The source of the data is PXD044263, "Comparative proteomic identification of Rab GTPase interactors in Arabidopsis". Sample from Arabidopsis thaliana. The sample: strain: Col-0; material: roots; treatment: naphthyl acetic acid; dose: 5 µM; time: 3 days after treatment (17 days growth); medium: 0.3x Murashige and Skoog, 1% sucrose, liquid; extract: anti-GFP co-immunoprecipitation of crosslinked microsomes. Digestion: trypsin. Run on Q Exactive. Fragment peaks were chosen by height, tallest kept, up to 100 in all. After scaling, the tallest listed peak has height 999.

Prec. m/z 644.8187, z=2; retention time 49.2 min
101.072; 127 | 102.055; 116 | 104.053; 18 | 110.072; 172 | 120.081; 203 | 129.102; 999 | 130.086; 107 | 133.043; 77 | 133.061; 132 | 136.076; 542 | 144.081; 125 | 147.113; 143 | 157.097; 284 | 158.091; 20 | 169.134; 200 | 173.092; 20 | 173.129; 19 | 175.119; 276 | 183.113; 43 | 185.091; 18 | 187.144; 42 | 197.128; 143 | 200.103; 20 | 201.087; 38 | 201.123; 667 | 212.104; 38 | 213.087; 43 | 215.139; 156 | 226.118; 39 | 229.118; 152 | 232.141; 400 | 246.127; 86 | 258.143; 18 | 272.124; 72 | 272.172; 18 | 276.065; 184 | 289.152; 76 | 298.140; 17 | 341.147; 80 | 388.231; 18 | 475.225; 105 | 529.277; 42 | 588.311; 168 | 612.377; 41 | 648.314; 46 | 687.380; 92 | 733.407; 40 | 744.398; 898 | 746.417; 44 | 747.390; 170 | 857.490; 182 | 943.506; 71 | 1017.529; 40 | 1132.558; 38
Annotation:
y1 +R 175.12
y2 +G 232.14
y4 +QD 475.23
y5 +I 588.31
y6 +V 687.38
y7 +G 744.40
y8 +I 857.49
y9 +C(cam) 1017.53
y10 +D 1132.56
b2 +GV 157.10
b3 +D 272.12
y1-17 158.09
a2 129.10
int. DC(cam) 276.07
imm. Q 101.07
imm. C(cam) 133.04
Putative peptide: GVDC(cam)IGVIQDGR [confident, 99%]
Chemical formula: C52H89N17O19S
Calculated mass: 1287.6241 Da
Intensity explained: 50%